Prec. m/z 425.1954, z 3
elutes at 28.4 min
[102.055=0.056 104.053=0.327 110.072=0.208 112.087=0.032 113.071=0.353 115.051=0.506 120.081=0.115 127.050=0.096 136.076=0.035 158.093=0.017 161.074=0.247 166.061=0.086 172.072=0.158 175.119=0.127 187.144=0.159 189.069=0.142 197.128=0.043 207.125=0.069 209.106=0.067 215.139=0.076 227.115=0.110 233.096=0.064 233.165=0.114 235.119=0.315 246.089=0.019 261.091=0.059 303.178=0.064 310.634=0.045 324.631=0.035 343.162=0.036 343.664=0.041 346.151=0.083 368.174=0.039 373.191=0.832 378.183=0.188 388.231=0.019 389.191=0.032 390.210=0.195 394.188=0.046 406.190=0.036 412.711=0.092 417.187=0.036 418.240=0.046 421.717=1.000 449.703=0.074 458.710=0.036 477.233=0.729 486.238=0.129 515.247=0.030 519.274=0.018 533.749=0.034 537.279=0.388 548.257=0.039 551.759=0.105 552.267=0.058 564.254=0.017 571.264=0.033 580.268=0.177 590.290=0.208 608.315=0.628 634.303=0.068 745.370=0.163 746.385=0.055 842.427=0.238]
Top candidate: GGGMEPHAFSGAR (secure, 99%)
Modified residues: none
Theoretical neutral mass: 1272.5670 Da
Mass error: -2.0 ppm
Explained intensity: 76%
Bonds covered: 11 of 12
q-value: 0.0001
Neutral mass: 1272.564 Da
Fragment matches: 421.72 -> y8++, 373.19 -> y7++, 477.23 -> y9-H2O++, 608.32 -> y6, 115.05 -> b2, 537.28 -> y5, 104.05 -> imm. M, 235.12 -> internal PH, 161.07 -> internal GM-CO, 842.43 -> y8, 110.07 -> imm. H, 390.21 -> y4, 580.27 -> y11++, 745.37 -> y7, 172.07 -> b3, 189.07 -> internal GM, 486.24 -> y9++, 175.12 -> y1, 120.08 -> imm. F, 551.76 -> y10++, 412.71 -> y8-H2O++, 207.13 -> internal PH-CO, 233.10 -> internal ME-CO, 303.18 -> y3, 261.09 -> internal ME, 102.06 -> imm. E, 368.17 -> y10+++, 406.19 -> y12+++, 324.63 -> b7-H2O++, 571.26 -> y11-H2O++, 112.09 -> imm. R-NH3, 246.09 -> internal GGM, 158.09 -> y1-NH3

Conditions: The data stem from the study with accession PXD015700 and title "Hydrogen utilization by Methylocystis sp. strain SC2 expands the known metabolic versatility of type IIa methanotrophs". Sample from Methylocystis hydrogenophila. Digestion was done with trypsin. The instrument was Q Exactive.